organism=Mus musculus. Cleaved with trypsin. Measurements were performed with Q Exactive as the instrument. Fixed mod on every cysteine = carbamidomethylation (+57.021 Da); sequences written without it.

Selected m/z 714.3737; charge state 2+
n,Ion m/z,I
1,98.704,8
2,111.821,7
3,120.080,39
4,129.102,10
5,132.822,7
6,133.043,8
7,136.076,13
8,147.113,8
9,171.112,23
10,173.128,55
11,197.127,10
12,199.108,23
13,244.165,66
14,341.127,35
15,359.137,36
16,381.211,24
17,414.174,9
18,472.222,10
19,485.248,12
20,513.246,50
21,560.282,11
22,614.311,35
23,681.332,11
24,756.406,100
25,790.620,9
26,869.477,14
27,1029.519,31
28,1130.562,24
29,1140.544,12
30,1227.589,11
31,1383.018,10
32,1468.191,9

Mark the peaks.
mz,ion
147.113,y1
244.165,y2
560.282,y5
756.406,y7
869.477,y8
1029.519,y9
1130.562,y10
614.311,y11++
129.102,y1-H2O
381.211,b4-H2O
173.128,a2
171.112,int(PT-CO)
197.127,int(PV)
199.108,int(PT)
341.127,int(PTC-H2O)
359.137,int(PTC)
472.222,int(LPTC)
513.246,int(PVCGV)
133.043,C(cam) immonium

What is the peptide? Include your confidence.
SLPTCLPVCGVPK
Assignment confidence: firm, 99%

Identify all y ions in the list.
y1, y2, y5, y7, y8, y9, y10 and y11.

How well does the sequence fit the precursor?
The calculated m/z equals 714.3729; accordingly, the error equals +1.1 ppm.

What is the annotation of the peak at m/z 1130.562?
The ion y10 gives the peak at m/z 1130.562; it corresponds to the last 10 residues (TCLPVCGVPK), charge 1+.